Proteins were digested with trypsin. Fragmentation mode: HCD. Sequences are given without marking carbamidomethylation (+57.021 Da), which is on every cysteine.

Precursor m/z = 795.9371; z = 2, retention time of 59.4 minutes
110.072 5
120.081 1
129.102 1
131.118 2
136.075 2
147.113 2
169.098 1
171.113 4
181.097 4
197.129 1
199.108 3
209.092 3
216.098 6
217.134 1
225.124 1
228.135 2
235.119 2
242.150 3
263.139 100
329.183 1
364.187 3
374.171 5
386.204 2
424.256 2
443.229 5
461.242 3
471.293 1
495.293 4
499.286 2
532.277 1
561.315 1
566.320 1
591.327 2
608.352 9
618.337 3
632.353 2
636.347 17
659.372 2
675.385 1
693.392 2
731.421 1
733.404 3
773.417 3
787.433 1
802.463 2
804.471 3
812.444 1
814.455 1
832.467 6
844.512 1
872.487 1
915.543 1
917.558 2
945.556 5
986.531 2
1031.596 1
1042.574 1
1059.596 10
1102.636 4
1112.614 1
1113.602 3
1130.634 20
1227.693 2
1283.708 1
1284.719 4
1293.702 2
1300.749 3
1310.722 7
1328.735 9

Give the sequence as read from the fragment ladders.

Precursor: m/z 795.9371; charge: 2+; neutral mass: 1589.860 Da.

y-ion ladder, read starting at the C-terminus, from H2O plus a proton (19.018):
y2 263.139: +244.121 = a gap, perhaps F + P, or L/I + M
y3 364.187: +101.048 = T
y4 461.242: +97.055 = P
y5 532.277: +71.035 = A
From: last y ion; to: whole peptide (MH+); difference: 1058.59 = a gap (residues unknown)

b series read N-terminus first; origin at a proton (1.007):
b2 216.098: +215.091 = a gap, perhaps N + T, or Q + S
b3 329.183: +113.085 = L/I
b4 386.204: +57.021 = G
b5 499.286: +113.082 = L/I
b6 636.347: +137.061 = H
b7 733.404: +97.057 = P
b8 832.467: +99.063 = V
b9 945.556: +113.089 = L/I
b10 1059.596: +114.040 = N
b11 1130.634: +71.038 = A
b12 1227.693: +97.059 = P
b13 1328.735: +101.042 = T
The gap from the last b ion to the whole peptide (MH+, less water) is 244.12, which corresponds to a gap, perhaps F + P, or L/I + M

Combined: (215.091 Da)LGLHPVLNAPT(244.121 Da). These steps give only the mass of each gap. Leu and Ile weigh the same, so both are written L.

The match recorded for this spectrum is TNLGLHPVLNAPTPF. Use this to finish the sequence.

215.091 Da is TN, whose residues add up to 215.091.
244.121 Da is PF, whose residues add up to 244.121.
The peptide's calculated mass is 1589.857 Da.

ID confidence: very strong
Labelled peaks: 110.072 (H immonium), 120.081 (F immonium), 169.098 (AP internal), 171.113 (LG internal), 181.097 (PT-H2O internal), 197.129 (PV internal), 199.108 (PT internal), 216.098 (b2), 228.135 (NL internal), 235.119 (HP internal), 263.139 (y2), 329.183 (b3), 364.187 (y3), 386.204 (b4), 424.256 (PVLN internal), 443.229 (y4-H2O), 461.242 (y4), 471.293 (a5), 495.293 (PVLNA internal), 499.286 (b5), 532.277 (y5), 608.352 (a6), 618.337 (b6-H2O), 636.347 (b6), 733.404 (b7), 804.471 (a8), 814.455 (b8-H2O), 832.467 (b8), 917.558 (a9), 945.556 (b9), 1031.596 (a10), 1042.574 (b10-NH3), 1059.596 (b10), 1102.636 (a11), 1112.614 (b11-H2O), 1113.602 (b11-NH3), 1130.634 (b11), 1227.693 (b12), 1310.722 (b13-H2O), 1328.735 (b13)